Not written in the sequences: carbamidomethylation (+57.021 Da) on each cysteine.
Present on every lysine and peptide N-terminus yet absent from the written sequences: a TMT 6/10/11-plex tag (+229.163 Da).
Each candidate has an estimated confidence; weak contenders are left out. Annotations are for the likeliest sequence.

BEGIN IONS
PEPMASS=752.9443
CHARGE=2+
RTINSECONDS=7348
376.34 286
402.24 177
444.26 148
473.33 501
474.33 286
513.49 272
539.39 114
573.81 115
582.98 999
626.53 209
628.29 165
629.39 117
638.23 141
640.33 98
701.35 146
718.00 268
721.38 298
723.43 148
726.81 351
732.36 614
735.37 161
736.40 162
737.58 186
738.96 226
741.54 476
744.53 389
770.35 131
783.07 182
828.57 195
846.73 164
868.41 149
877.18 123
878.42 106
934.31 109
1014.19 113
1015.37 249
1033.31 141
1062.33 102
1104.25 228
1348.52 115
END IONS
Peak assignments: 376.34 -> y1, 473.33 -> y2, 444.26 -> b2, 628.29 -> b4, 741.54 -> b5-18, 828.57 -> b6-18
Ranking:
* VDALMSSVPK (99%)
Modified residues: only the fixed ones | Molecular formula: C61[13C]8H119N13[15N]2O19S | Calculated mass: 1503.8736 Da | Mass error: +0.3 ppm | Backbone bonds with an ion: 4 of 9 | Species: Homo sapiens | Observed mass: 1503.874 Da | Order not fixed by the main ion series: V1-D2, A3-L4, M5-V8

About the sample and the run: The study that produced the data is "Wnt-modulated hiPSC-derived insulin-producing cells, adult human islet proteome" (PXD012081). The sample analysed here came from Homo sapiens. Experimental condition: run type: fraction series; material: hiPSC-derived pancreatic endocrine cells and adult pancreatic islets (mixed in TMT pool); extract: basic pH reversed-phase peptide fraction. The digestion used trypsin. The instrument was Orbitrap Fusion, and the fragmentation method was CID. Fragment tolerance: 0.5 m/z.